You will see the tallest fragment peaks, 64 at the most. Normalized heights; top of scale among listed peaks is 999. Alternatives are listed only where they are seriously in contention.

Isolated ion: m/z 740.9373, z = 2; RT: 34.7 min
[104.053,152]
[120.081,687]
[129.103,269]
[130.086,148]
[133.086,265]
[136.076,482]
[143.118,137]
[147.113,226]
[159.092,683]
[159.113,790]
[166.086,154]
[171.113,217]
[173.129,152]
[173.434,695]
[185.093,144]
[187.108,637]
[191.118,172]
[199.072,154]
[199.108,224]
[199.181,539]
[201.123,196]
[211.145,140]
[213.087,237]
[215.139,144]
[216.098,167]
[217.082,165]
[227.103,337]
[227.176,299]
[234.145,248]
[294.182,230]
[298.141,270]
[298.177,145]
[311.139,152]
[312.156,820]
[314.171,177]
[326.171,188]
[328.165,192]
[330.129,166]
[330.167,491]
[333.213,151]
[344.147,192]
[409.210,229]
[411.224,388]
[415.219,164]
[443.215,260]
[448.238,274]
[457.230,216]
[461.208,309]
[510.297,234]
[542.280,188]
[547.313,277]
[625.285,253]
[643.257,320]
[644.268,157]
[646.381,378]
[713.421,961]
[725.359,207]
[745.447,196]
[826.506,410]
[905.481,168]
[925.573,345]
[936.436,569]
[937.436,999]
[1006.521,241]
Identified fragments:
* 147.113 = y1+
* 713.421 = y7+
* 826.506 = y8+
* 925.573 = y9+
* 227.176 = b2+
* 457.230 = b4+
* 129.103 = y1-H2O+
* 130.086 = y1-NH3+
* 187.108 = y2-NH3+
* 199.181 = a2+
Likeliest peptide: ILDDVVLPAEIVGK [0.90]
Mods: none
Calculated monoisotopic mass: 1479.8548 Da
Intensity explained: 20%
Backbone bonds with an ion: 6 of 13
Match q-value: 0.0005
Protein: Small ribosomal subunit protein eS7z (RPS7A, Q9C514)
Location: 126-139
Measured neutral mass: 1479.860 Da
Specificity: one end was not made by the enzyme
Stretches of unproven order: P8-G13

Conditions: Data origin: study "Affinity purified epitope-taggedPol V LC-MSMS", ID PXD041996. Sample organism: Arabidopsis thaliana. RNA polymerase V was affinity purified from an Arabidopsis thaliana T87 cell line stably expressing FLAG-tagged NRPE1 and analysed by LC-MS/MS to confirm its subunit composition, supporting a cryo-EM structure of the Pol V elongation complex bound to KTF1. A single run was acquired. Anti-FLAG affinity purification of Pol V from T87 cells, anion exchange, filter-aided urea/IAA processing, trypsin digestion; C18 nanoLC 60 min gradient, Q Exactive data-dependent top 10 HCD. Recorded for this sample: strain: T87 cell line; material: cultured cells; genotype: stably expressing 3xFLAG-10xHis-NRPE1 and GFP; extract: anti-FLAG affinity purified Pol V complex; medium: JPL3 medium. Proteolysis: trypsin. Instrument: Q Exactive, HCD.